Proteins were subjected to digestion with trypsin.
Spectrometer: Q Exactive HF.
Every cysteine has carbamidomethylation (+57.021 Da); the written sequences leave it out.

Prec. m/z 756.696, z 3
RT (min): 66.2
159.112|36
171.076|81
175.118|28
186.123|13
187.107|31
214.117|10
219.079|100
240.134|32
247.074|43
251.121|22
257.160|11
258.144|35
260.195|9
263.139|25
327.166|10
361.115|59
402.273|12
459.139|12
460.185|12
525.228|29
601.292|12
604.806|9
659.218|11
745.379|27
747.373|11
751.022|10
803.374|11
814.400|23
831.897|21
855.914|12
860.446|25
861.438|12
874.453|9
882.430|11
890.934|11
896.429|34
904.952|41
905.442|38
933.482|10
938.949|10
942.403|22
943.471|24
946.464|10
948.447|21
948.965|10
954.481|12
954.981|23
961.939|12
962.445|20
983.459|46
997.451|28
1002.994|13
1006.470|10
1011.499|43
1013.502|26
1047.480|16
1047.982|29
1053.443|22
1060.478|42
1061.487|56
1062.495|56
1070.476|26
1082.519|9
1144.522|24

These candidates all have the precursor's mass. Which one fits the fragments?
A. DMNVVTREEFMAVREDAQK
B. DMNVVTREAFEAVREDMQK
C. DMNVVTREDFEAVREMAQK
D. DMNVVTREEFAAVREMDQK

C; DMNVVTREDFEAVREMAQK.

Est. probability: 0.99
Assigned peaks: a2 = 219.079, b2 = 247.074, y2-H2O = 257.160, y2-NH3 = 258.144, b3 = 361.115, b4 = 460.185, y10++ = 604.806, prec-NH3+++ = 751.022, b14++ = 831.897, b15++ = 896.429, y15++ = 904.952, y16++ = 954.481, y16++ 13C = 954.981, b16++ = 961.939, b16++ 13C = 962.445, b17++ = 997.451, y17-NH3++ = 1002.994, y17++ = 1011.499, b9 = 1060.478, b18++ = 1061.487